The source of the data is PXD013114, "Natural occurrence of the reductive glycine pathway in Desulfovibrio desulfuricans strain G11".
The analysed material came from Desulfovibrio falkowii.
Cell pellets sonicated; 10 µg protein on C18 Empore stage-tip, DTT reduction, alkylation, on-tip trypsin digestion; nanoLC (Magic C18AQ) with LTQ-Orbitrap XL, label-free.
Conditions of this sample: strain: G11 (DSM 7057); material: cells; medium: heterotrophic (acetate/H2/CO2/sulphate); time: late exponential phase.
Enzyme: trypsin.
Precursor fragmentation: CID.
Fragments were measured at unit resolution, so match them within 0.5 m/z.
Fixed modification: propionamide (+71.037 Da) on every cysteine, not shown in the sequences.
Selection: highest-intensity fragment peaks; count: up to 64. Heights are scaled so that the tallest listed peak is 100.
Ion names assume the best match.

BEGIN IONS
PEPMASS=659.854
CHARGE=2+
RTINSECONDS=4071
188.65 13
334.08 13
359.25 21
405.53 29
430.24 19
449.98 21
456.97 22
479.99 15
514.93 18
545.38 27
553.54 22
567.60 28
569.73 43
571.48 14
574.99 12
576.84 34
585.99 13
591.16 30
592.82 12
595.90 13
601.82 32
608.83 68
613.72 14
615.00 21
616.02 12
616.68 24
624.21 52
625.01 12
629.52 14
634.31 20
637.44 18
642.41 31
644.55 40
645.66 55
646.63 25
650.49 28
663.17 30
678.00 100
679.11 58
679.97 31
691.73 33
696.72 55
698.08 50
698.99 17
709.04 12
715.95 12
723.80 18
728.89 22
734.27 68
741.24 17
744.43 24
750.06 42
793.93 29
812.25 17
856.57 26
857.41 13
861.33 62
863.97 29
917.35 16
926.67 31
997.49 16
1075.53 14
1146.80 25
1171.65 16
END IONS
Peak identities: 456.97 is y5, 698.08 is y8, 861.33 is y9, 359.25 is b4, 734.27 is b7, 1075.53 is b12, 430.24 is a5, 698.99 is y8 isotope
Assignment: TADAVYLGAVGGPK - high
Bonds covered: 6 of 13 | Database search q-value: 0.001 | Source protein: 3-isopropylmalate dehydrogenase (leuB, A0ABQ0EA55) | Protein positions: 65-78 | Taxon: Desulfovibrio falkowii | Observed mass: 1317.693 Da